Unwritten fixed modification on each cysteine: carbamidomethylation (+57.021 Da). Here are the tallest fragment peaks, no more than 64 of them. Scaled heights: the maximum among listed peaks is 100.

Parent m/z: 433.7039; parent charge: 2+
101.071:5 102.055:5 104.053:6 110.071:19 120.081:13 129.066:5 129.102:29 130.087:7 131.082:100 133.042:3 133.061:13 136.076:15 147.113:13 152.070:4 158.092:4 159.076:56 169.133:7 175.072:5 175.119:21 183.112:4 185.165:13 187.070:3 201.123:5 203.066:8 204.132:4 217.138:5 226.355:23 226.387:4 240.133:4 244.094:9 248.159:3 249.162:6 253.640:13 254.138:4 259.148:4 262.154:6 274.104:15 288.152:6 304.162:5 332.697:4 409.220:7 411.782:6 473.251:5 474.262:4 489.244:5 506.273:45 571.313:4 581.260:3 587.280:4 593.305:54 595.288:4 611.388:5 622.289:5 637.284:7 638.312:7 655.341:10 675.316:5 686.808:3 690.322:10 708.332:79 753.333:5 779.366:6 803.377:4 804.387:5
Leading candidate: SADSPSFR
Est. probability: 0.99
Error: +0.3 ppm
Matched intensity: 58%
Bonds covered: 6 of 7
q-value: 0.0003
Protein: Mitogen-activated protein kinase kinase kinase 3 (MAP3K3, Q99759)
Precursor neutral mass: 865.393 Da
Explained peaks: {"y1": 175.119, "y3": 409.220, "y4": 506.273, "y4++": 253.640, "y5": 593.305, "y6": 708.332, "y7": 779.366, "b2": 159.076, "b3": 274.104, "y1-NH3": 158.092, "y4-NH3": 489.244, "y5-H2O++": 288.152, "y6-H2O": 690.322, "a2": 131.082, "internal DS-CO": 175.072, "internal AD": 187.070, "internal DS": 203.066, "imm. F": 120.081}

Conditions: The sample under study is from Homo sapiens. Recorded for this sample: strain: MCF7; material: cells; extract: pan-14-3-3 immunoprecipitation. The digestion used trypsin. The spectra come from Orbitrap Exploris 480, and fragmentation was by HCD.